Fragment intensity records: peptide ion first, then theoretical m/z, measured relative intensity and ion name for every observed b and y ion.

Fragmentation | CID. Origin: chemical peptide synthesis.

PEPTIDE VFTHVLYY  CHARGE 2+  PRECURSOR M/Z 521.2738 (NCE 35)
182.081 <45> <y1>
243.129 <1> <b4++>
247.144 <5> <b2>
292.663 <4> <b5++>
345.145 <44> <y2>
349.205 <1> <b6++>
398.205 <1> <y6++>
430.737 <30> <b7++>
458.229 <4> <y3>
485.251 <3> <b4>
557.297 <2> <y4>
584.319 <6> <b5>
697.403 <52> <b6>
795.404 <15> <y6>
860.466 <100> <b7>
942.472 <1> <y7>

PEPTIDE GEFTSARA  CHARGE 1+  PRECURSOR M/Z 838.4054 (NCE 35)
317.193 <2> <y3>
404.225 <2> <y4>
435.187 <2> <b4>
505.273 <2> <y5>
522.219 <3> <b5>
593.257 <3> <b6>
652.341 <100> <y6>
749.358 <28> <b7>

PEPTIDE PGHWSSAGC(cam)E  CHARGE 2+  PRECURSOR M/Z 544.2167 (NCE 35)
155.081 <2> <b2>
292.140 <13> <b3>
308.091 <18> <y2>
326.646 <2> <b6++>
362.164 <3> <b7++>
365.113 <22> <y3>
390.675 <3> <b8++>
436.150 <21> <y4>
467.180 <2> <y8++>
470.690 <100> <b9++>
478.220 <62> <b4>
495.690 <16> <y9++>
523.182 <45> <y5>
565.252 <26> <b5>
610.214 <35> <y6>
652.284 <21> <b6>
723.321 <50> <b7>
780.342 <24> <b8>
796.293 <22> <y7>
933.352 <10> <y8>
940.373 <43> <b9>
990.373 <13> <y9>